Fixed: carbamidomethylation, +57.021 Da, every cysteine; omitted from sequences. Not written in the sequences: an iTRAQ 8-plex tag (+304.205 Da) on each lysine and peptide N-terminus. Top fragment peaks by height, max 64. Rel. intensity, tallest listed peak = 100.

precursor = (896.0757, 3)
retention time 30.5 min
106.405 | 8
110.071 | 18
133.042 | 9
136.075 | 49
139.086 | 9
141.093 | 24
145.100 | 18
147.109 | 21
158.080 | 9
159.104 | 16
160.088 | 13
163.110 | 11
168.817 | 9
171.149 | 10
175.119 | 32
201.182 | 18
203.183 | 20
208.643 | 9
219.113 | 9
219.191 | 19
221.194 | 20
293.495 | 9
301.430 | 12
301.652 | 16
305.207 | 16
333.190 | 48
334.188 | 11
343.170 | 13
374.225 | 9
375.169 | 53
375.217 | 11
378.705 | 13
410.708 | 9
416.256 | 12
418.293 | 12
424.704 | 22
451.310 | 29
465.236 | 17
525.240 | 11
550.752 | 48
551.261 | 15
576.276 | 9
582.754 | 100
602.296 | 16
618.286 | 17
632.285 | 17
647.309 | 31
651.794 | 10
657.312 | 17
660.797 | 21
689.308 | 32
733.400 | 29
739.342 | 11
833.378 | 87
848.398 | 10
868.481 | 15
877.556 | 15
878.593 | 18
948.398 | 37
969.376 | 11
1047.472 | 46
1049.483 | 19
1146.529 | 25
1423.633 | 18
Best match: CHM[+15.9949]VSNDVGGYVVDGEAQDTGR
Confidence in the match: almost certain
Elemental formula: C102[13C]7H172N33[15N]O41S2 | Calculated monoisotopic mass: 2685.2066 Da | Precursor error: -0.5 ppm | Matched intensity: 56% | Backbone bonds with an ion: 17 of 21 | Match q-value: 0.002 | Observed mass: 2685.205 Da
Peaks accounted for: 582.754 [b7 2+], 833.378 [y8], 375.169 [b3 2+], 136.075 [imm Y], 333.190 [y3], 1047.472 [y10], 948.398 [y9], 175.119 [y1], 689.308 [b10 2+], 647.309 [y6], 1146.529 [y11], 424.704 [b4 2+], 660.797 [b9 2+], 1049.483 [b6], 110.071 [imm H], 1423.633 [y14], 465.236 [b1], 632.285 [b8 2+], 602.296 [b2], 301.652 [b2 2+], 525.240 [b6 2+], 651.794 [b9-H2O 2+], 848.398 [b4], 133.042 [imm C(cam)], 576.276 [y5]

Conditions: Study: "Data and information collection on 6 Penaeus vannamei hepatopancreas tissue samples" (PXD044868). The sample material stems from Penaeus vannamei. The sample: material: hepatopancreas; treatment: white spot syndrome virus infection; time: 12 h post infection. The digestion used trypsin. Which instrument? Q Exactive HF.